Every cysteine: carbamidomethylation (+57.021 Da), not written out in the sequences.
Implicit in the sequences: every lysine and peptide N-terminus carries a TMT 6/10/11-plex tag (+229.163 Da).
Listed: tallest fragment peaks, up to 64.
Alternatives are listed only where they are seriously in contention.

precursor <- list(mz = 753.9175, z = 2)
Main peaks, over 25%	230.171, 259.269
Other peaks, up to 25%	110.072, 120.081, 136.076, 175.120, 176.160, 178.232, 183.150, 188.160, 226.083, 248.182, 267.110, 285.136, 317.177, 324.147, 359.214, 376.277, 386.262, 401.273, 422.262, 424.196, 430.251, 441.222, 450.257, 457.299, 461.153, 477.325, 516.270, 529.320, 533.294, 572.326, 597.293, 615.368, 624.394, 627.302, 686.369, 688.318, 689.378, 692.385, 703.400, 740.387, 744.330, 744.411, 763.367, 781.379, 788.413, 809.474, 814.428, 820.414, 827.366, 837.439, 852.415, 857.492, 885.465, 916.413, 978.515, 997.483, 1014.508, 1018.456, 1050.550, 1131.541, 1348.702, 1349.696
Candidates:
1. EAVYFYEK, probable
Mods: only the fixed ones | Theoretical neutral mass: 1505.8172 Da | Mass error: +2.2 ppm | Explained intensity: 16% | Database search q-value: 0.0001 | From protein: Response regulator aspartate phosphatase B (rapB, P70962) | Location: 353-360 | Taxon: Bacillus subtilis
Marked peaks:
* 376.277 = y1
* 978.515 = y5
* 359.214 = b1
* 430.251 = b2
* 529.320 = b3
* 692.385 = b4
* 120.081 = immonium F
* 136.076 = immonium Y
* 230.171 = whole tag
Likely also present: GYM(ox)M(ox)TAYENVPLWHER (3+, m/z 753.36): y1 175.120, y3 441.222, b2 450.257, b3 597.293, y4 627.302, y5 740.387, b4 744.330, y6 837.439, b6 916.413, y8 1050.550

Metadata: Organism(s): Bacillus subtilis PY79. Sample details: strain: PY79; material: mature spores; extract: high pH reversed-phase peptide fraction; fraction: 3. Digested with trypsin. Spectra from Orbitrap Fusion.